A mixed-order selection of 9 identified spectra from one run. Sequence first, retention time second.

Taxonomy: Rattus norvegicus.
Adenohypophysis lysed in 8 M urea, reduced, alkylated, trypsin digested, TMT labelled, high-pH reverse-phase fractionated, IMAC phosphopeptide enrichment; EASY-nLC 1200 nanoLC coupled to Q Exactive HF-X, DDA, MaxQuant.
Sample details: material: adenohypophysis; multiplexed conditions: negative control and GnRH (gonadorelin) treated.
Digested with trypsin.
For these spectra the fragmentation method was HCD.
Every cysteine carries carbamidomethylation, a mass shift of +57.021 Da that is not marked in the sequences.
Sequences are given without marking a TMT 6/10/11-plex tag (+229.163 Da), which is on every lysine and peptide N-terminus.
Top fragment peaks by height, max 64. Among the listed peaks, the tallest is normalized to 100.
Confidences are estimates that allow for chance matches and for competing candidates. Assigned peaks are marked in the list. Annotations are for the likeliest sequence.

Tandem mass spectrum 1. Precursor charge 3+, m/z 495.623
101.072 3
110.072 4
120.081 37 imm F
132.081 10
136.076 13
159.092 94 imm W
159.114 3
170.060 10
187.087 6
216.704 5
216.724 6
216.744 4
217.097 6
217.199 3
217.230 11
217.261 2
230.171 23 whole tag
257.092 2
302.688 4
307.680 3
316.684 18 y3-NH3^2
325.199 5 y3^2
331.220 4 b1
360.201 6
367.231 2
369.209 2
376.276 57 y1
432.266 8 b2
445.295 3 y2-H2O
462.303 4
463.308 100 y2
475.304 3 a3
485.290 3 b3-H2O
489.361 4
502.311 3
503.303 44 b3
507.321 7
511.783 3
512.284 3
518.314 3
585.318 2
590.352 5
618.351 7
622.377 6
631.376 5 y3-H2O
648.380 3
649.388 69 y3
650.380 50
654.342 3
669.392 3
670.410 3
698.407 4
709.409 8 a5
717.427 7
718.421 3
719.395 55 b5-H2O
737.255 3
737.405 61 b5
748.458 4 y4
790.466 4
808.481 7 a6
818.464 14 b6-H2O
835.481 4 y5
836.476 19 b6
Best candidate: TTAFSVWSK [99%]
RT: 44.5 min

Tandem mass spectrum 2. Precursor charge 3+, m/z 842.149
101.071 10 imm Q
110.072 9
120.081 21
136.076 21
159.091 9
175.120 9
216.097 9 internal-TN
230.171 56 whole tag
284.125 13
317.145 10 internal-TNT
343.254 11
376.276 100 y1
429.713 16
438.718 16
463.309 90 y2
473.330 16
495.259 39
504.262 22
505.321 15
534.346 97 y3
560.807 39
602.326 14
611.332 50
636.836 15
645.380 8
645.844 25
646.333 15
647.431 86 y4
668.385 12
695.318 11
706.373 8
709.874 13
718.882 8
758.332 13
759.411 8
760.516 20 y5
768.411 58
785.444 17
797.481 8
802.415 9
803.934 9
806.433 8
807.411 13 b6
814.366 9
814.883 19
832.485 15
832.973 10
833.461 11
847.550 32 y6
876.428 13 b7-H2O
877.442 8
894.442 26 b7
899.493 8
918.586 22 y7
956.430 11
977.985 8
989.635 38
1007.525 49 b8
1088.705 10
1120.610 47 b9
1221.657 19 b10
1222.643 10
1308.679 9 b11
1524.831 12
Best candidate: SSSTNTSLLTSQVAASLLASK [99%]
RT: 50.0 min

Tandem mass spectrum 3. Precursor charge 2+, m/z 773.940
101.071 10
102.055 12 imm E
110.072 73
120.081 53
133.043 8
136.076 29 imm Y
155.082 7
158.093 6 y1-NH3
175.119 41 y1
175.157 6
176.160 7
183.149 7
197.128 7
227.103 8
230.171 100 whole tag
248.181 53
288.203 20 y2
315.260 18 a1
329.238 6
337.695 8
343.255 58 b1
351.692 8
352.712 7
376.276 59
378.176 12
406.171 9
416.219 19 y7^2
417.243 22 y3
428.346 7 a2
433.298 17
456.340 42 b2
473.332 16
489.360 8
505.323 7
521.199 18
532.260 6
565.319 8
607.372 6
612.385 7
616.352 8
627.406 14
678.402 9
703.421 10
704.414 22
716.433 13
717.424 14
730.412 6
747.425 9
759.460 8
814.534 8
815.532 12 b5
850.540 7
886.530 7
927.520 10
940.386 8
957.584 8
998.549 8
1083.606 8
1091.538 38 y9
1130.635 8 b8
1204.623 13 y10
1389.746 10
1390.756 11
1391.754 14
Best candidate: LLPYVAEDELR [99%]
RT: 47.8 min

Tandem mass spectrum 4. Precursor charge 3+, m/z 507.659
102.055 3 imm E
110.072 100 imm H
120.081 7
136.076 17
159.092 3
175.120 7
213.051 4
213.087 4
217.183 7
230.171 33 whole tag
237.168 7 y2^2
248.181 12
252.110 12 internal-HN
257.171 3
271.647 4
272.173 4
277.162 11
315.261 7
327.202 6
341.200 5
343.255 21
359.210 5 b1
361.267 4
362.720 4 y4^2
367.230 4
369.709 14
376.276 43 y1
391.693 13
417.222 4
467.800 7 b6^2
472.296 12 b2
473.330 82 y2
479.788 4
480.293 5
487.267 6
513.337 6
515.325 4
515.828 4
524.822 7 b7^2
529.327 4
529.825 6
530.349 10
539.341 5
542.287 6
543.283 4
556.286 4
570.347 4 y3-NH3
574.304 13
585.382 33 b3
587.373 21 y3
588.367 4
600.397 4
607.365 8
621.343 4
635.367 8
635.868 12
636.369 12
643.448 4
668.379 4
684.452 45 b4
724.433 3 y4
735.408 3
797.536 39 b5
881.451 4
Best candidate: EIIVLHNPK [99%]
RT: 34.0 min

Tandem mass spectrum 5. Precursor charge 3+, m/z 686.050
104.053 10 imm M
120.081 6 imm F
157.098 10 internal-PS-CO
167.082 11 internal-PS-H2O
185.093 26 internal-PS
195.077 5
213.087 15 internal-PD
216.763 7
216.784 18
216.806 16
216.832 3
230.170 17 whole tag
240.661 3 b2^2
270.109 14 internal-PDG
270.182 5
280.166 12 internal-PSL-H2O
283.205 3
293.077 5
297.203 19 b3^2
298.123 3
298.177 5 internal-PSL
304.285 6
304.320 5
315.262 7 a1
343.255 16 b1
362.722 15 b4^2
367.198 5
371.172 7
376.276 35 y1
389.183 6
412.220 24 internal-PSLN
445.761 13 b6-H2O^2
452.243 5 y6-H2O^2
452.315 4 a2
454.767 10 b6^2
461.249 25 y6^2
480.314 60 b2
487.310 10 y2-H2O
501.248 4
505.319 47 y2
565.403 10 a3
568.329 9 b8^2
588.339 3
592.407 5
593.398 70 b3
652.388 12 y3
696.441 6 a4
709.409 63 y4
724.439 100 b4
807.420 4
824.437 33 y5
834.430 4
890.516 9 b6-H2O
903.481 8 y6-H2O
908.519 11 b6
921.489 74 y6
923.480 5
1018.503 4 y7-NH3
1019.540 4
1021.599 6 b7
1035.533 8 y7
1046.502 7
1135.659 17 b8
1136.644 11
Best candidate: IHIMPSLNPDGFEK [99%]
RT: 45.9 min

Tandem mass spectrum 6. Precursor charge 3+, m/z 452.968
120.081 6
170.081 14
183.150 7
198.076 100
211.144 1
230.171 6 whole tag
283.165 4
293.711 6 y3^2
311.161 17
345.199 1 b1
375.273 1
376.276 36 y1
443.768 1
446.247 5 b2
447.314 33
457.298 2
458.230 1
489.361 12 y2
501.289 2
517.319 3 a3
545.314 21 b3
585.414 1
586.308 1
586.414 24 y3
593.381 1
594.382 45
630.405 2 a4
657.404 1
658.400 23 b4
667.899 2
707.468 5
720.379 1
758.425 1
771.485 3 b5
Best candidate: DTVILPIK [99%]
RT: 46.0 min

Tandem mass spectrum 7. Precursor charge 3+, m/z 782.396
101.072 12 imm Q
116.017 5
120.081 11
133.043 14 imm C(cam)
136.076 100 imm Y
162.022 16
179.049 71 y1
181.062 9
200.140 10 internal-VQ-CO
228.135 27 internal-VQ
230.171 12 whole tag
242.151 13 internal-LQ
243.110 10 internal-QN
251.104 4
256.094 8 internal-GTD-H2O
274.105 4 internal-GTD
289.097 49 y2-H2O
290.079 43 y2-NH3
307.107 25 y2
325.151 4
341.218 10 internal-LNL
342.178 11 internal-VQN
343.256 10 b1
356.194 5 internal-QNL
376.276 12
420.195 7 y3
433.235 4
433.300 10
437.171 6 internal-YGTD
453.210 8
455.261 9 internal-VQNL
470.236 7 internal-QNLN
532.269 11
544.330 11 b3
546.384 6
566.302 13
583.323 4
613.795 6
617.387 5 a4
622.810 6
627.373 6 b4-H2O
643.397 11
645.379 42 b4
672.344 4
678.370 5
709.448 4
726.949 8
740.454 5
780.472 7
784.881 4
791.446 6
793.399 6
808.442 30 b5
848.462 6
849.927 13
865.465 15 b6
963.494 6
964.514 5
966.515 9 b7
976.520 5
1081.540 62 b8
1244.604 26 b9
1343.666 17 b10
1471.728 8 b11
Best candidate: ISNTYGTDYVQNLNLLQC [99%]
RT: 49.6 min

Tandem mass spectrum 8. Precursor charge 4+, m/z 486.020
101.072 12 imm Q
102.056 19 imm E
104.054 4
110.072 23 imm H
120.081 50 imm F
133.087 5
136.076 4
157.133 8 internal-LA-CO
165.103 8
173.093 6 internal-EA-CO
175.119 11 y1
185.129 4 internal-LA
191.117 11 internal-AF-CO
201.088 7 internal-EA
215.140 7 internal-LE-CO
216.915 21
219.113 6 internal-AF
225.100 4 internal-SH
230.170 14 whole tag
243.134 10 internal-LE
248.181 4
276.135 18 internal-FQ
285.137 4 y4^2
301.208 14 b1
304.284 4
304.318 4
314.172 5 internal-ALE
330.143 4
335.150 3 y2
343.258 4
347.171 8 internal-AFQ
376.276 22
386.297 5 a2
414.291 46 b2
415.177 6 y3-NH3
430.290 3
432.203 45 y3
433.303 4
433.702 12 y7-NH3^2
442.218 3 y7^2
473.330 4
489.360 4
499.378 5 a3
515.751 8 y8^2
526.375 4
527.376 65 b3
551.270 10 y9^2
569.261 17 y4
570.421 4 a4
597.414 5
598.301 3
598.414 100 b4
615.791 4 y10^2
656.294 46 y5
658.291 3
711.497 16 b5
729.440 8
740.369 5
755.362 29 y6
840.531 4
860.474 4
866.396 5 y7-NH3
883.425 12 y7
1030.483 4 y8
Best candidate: ALLALEAFQVSHPCR [99%]
RT: 48.0 min

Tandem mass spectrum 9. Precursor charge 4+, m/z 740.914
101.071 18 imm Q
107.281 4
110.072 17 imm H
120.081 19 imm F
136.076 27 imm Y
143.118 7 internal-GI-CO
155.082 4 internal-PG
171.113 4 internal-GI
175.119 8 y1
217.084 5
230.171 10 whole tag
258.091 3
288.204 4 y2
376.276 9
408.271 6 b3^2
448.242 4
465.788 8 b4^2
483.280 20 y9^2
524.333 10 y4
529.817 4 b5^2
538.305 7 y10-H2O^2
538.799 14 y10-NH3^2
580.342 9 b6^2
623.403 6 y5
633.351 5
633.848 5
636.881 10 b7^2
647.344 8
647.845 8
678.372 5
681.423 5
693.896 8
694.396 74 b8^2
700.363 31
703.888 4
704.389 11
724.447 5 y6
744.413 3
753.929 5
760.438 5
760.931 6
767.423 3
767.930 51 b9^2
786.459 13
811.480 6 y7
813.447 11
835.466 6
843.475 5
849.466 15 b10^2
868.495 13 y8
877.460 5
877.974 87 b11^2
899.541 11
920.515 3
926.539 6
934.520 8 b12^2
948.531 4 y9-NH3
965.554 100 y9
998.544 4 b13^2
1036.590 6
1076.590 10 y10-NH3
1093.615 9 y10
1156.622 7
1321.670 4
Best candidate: LKDDQTLDFYGIQPGSTVHVLR [99%]
Further peaks fit a co-eluting peptide: LGGTVELPCHLLPPTTER (3+), giving y6 700.36, b6 786.46, y7 813.45, b7 899.54, b9 1156.62
RT: 45.6 min